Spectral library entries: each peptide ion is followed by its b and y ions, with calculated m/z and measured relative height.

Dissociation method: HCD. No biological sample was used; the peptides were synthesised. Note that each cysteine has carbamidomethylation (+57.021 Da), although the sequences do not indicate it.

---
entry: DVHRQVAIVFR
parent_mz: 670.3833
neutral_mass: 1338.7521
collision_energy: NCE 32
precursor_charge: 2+
x: [175.1190, 352.1616, 368.1985, 403.7170, 421.2558, 460.2591, 508.2627, 509.7932, 534.3398, 563.3356, 605.3770, 612.8698, 704.4454, 806.4268, 832.5040, 919.5108, 1018.5792, 1165.6477]
abundance: [78, 6, 6, 16, 6, 19, 6, 6, 6, 11, 9, 100, 6, 9, 23, 19, 14, 14]
assignment: ["y_1", "b_3", "b_6^2", "b_7^2", "y_3", "b_8^2", "b_4", "b_9^2", "y_4", "y_9^2", "y_5", "y_10^2", "y_6", "b_7", "y_7", "b_8", "b_9", "b_10"]

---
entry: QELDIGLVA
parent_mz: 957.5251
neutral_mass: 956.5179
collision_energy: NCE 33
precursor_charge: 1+
x: [258.1085, 371.1925, 486.2195, 599.3035, 656.3250, 769.4091]
abundance: [84, 56, 100, 26, 47, 30]
assignment: ["b_2", "b_3", "b_4", "b_5", "b_6", "b_7"]

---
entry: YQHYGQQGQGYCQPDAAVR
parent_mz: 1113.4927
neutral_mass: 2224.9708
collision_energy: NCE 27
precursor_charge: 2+
x: [175.1190, 274.1874, 292.1292, 345.2245, 416.2616, 429.1881, 592.2514, 628.3413, 649.2729, 756.3999, 777.3315, 899.4023, 905.3900, 916.4305, 962.4115, 967.9318, 1079.4939, 1090.4701, 1136.5153, 1147.4916, 1310.5549, 1321.5953, 1449.6539, 1470.5856, 1577.7125, 1598.6440, 1634.7340, 1797.7974, 1810.7238]
abundance: [16, 5, 2, 6, 33, 37, 18, 30, 6, 9, 12, 8, 18, 9, 3, 100, 3, 9, 18, 4, 5, 20, 16, 5, 5, 14, 28, 16, 7]
assignment: ["y_1", "y_2", "b_2", "y_3", "y_4", "b_3", "b_4", "y_6", "b_5", "y_7", "b_6", "y_16^2", "b_7", "y_8", "b_8", "y_17^2", "y_9", "b_9", "y_10", "b_10", "b_11", "y_12", "y_13", "b_12", "y_14", "b_13", "y_15", "y_16", "b_15"]

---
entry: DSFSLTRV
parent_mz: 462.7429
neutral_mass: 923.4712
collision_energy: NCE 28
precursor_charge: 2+
x: [118.0863, 203.0663, 274.1874, 350.1347, 361.7134, 375.2350, 437.1667, 488.3191, 575.3511, 722.4196, 807.3995]
abundance: [1, 17, 4, 3, 18, 26, 4, 37, 100, 31, 1]
assignment: ["y_1", "b_2", "y_2", "b_3", "y_6^2", "y_3", "b_4", "y_4", "y_5", "y_6", "b_7"]

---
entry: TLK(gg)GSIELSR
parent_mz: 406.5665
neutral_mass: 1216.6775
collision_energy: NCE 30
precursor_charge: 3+
x: [175.1190, 188.1212, 215.1390, 262.1510, 309.1845, 375.2350, 457.2769, 478.7742, 502.2802, 504.2776, 514.2984, 558.8222, 601.3304, 617.3617, 704.3937, 714.4145, 761.4152, 843.4570]
abundance: [23, 2, 19, 37, 2, 73, 7, 1, 13, 100, 3, 1, 12, 14, 10, 4, 25, 2]
assignment: ["y_1", "y_3^2", "b_2", "y_2", "y_5^2", "y_3", "b_3", "b_8^2", "y_8^2", "y_4", "b_4", "y_9^2", "b_5", "y_5", "y_6", "b_6", "y_7", "b_7"]

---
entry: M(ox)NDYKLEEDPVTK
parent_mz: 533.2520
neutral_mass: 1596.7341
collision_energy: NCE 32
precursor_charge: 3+
x: [147.1128, 222.6445, 248.1605, 262.0856, 280.1579, 347.2289, 377.1125, 444.2816, 529.7900, 540.1759, 559.3086, 577.7372, 611.3217, 626.2635, 668.8352, 688.3512, 725.8566, 781.3549, 817.3938, 910.3975, 930.4778, 1039.4401, 1058.5729, 1154.4670]
abundance: [35, 12, 61, 14, 5, 9, 10, 100, 13, 5, 17, 5, 20, 3, 15, 23, 9, 3, 26, 2, 25, 2, 3, 2]
assignment: ["y_1", "y_4^2", "y_2", "b_2", "y_5^2", "y_3", "b_3", "y_4", "y_9^2", "b_4", "y_5", "b_9^2", "y_10^2", "b_10^2", "y_11^2", "y_6", "y_12^2", "b_6", "y_7", "b_7", "y_8", "b_8", "y_9", "b_9"]

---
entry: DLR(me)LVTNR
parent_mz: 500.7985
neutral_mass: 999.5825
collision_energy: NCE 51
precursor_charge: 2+
x: [175.1190, 229.1183, 289.1619, 390.2096, 399.2350, 489.2780, 512.3191, 602.3621, 611.3875]
abundance: [100, 28, 15, 21, 35, 35, 19, 43, 8]
assignment: ["y_1", "b_2", "y_2", "y_3", "b_3", "y_4", "b_4", "y_5", "b_5"]

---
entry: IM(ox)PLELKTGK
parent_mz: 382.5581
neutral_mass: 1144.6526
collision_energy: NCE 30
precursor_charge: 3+
x: [147.1128, 204.1343, 261.1267, 273.6841, 305.1819, 358.1795, 394.7475, 433.2769, 443.2738, 471.2636, 516.7916, 546.3610, 600.3062, 675.4036, 788.4876, 885.5404]
abundance: [15, 21, 35, 16, 57, 7, 9, 34, 100, 4, 17, 41, 3, 98, 83, 8]
assignment: ["y_1", "y_2", "b_2", "y_5^2", "y_3", "b_3", "y_7^2", "y_4", "y_8^2", "b_4", "y_9^2", "y_5", "b_5", "y_6", "y_7", "y_8"]

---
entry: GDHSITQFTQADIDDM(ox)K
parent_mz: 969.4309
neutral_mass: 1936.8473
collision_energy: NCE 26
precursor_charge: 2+
x: [147.1128, 294.1482, 310.1146, 397.1466, 409.1751, 510.2307, 524.2021, 611.2784, 637.2861, 739.3369, 752.3131, 823.3502, 883.4067, 886.4053, 951.4088, 987.4531, 1052.4564, 1115.5116, 1186.5487, 1199.5249, 1301.5757, 1327.5835, 1414.6598, 1428.6311, 1529.6866, 1541.7152, 1628.7472, 1644.7136]
abundance: [10, 100, 48, 67, 48, 33, 43, 29, 43, 48, 33, 33, 52, 57, 29, 19, 48, 29, 24, 48, 24, 10, 19, 71, 19, 14, 10, 14]
assignment: ["y_1", "y_2", "b_3", "b_4", "y_3", "b_5", "y_4", "b_6", "y_5", "b_7", "y_6", "y_7", "y_15^2", "b_8", "y_8", "b_9", "y_9", "b_10", "b_11", "y_10", "b_12", "y_11", "b_13", "y_12", "b_14", "y_13", "y_14", "b_15"]

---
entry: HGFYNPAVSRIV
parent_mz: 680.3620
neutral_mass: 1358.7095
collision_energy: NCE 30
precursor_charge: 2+
x: [118.0863, 195.0876, 231.1703, 342.1561, 474.3035, 505.2194, 565.2805, 573.3719, 619.2623, 621.8226, 741.4617, 787.3522, 855.5047, 886.4206, 1018.5680, 1165.6365, 1222.6578]
abundance: [5, 97, 5, 46, 18, 26, 15, 7, 45, 37, 100, 5, 49, 11, 49, 54, 84]
assignment: ["y_1", "b_2", "y_2", "b_3", "y_4", "b_4", "b_10^2", "y_5", "b_5", "b_11^2", "y_7", "b_7", "y_8", "b_8", "y_9", "y_10", "y_11"]

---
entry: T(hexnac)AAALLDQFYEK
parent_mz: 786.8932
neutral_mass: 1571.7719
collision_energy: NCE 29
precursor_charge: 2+
x: [147.1128, 276.1554, 439.2187, 528.2740, 586.2871, 599.3112, 714.3457, 829.3727, 942.4567, 1055.5408, 1126.5779, 1197.6150]
abundance: [9, 8, 18, 9, 26, 3, 51, 77, 100, 65, 53, 54]
assignment: ["y_1", "y_2", "y_3", "y_8^2", "y_4", "y_10^2", "y_5", "y_6", "y_7", "y_8", "y_9", "y_10"]

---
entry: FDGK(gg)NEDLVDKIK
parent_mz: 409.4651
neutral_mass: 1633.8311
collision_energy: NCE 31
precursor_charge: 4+
x: [147.1128, 194.6496, 252.1630, 260.1969, 263.1026, 281.6346, 301.6972, 320.1241, 358.2393, 388.2918, 415.7527, 439.2454, 460.6909, 480.2740, 503.3188, 537.2955, 562.2620, 602.3872, 658.3644, 715.4713, 830.4982, 920.3745, 959.5408, 1073.5837]
abundance: [25, 3, 4, 23, 25, 3, 15, 3, 11, 25, 10, 13, 4, 4, 100, 15, 5, 86, 5, 19, 15, 4, 4, 6]
assignment: ["y_1", "y_3^2", "y_4^2", "y_2", "b_2", "b_4^2", "y_5^2", "b_3", "y_6^2", "y_3", "y_7^2", "y_10^3", "b_7^2", "y_8^2", "y_4", "y_9^2", "b_4", "y_5", "y_10^2", "y_6", "y_7", "b_7", "y_8", "y_9"]

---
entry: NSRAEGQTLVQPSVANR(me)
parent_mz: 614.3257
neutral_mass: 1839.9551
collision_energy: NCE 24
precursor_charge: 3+
x: [303.1775, 329.1876, 372.1752, 374.2146, 393.2169, 422.6990, 442.7511, 473.2831, 479.2411, 528.7753, 558.2631, 560.3151, 592.8046, 657.3679, 743.3431, 785.4265, 844.3907, 884.4948, 957.4749, 1056.5432, 1184.6018]
abundance: [1, 26, 1, 5, 5, 12, 3, 2, 27, 19, 3, 5, 9, 100, 5, 34, 15, 14, 26, 16, 10]
assignment: ["y_2", "y_6^2", "b_7^2", "y_3", "y_7^2", "b_8^2", "y_8^2", "y_4", "b_9^2", "b_10^2", "b_5", "y_5", "b_11^2", "y_6", "b_7", "y_7", "b_8", "y_8", "b_9", "b_10", "b_11"]

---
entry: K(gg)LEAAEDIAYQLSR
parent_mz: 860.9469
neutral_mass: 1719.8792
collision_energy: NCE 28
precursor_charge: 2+
x: [175.1190, 262.1510, 356.2292, 375.2350, 485.2718, 503.2936, 556.3090, 627.3461, 666.3569, 737.3940, 756.3887, 850.4781, 871.4156, 965.5051, 984.4996, 1055.5367, 1094.5476, 1165.5848, 1236.6219, 1346.6587, 1365.6644, 1459.7427, 1478.7485]
abundance: [6, 10, 34, 10, 39, 18, 24, 20, 21, 35, 12, 20, 9, 27, 13, 10, 46, 59, 67, 4, 100, 3, 16]
assignment: ["y_1", "y_2", "b_2", "y_3", "b_3", "y_4", "b_4", "b_5", "y_5", "y_6", "b_6", "y_7", "b_7", "y_8", "b_8", "b_9", "y_9", "y_10", "y_11", "b_11", "y_12", "b_12", "y_13"]